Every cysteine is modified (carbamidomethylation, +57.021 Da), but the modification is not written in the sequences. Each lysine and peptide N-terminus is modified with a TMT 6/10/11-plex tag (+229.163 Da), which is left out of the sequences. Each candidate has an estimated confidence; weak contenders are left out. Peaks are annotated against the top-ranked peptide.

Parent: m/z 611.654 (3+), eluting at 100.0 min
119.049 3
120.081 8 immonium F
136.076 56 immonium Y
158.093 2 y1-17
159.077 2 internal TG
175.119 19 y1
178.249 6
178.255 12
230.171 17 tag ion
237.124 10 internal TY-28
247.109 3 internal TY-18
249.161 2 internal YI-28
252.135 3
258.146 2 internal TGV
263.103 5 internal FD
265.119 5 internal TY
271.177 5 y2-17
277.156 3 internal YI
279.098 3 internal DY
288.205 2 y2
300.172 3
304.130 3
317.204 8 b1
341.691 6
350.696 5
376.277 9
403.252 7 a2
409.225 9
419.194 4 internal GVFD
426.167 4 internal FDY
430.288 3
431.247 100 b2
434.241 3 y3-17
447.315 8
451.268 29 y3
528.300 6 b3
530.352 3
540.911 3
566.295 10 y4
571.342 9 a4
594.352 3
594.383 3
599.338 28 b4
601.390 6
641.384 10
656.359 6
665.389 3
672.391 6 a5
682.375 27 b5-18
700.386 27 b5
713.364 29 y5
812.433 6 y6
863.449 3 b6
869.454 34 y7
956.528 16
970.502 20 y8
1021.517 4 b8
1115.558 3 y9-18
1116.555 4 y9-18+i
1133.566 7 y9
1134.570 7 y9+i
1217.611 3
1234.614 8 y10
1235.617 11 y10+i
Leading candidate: SNPATYTGVFDYIR - near certain, 99%
PTMs: only the fixed ones | Chemical formula: C81[13C]4H126N19[15N]O25 | Theoretical neutral mass: 1831.9308 Da | Bonds covered: 13 of 13 | Precursor neutral mass: 1831.940 Da | Order taken from the database: none

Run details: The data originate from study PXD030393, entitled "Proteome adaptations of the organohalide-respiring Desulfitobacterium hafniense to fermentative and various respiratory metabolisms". This sample is of Desulfitobacterium hafniense DCB-2 origin. Sample details: strain: DCB-2; material: cells; extract: OFF-Gel peptide fraction; fraction: 06. Protein cleavage by trypsin. Mass spectrometer: Orbitrap Fusion Lumos. Fragmentation method: HCD.